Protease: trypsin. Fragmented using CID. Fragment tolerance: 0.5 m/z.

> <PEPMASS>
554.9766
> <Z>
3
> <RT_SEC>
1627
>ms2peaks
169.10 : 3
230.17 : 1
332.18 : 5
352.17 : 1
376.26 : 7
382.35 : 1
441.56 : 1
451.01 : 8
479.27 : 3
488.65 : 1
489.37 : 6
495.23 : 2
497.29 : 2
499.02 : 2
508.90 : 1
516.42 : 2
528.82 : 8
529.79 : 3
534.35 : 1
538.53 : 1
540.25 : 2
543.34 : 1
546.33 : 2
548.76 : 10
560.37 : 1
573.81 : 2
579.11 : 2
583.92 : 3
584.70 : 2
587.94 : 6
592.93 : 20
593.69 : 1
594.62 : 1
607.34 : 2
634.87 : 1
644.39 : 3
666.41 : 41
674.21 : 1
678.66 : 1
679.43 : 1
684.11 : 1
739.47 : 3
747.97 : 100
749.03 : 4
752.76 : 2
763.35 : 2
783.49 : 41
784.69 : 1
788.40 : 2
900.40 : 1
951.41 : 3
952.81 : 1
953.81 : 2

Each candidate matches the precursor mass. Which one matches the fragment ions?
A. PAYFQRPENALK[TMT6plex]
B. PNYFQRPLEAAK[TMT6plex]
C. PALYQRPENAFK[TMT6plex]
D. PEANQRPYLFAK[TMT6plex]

A = PAYFQRPENALK[TMT6plex].

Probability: 99%
What each peak is:
y1	376.26
y2	489.37
y6++	451.01
y7++	528.82
y8++	592.93
y9++	666.41
y10++	747.97
y10+++	499.02
y11++	783.49
b2	169.10
b3	332.18
b4	479.27
b6	763.35
b10++	587.94
b11++	644.39
y8-H2O++	583.92
prec-H2O+++	548.76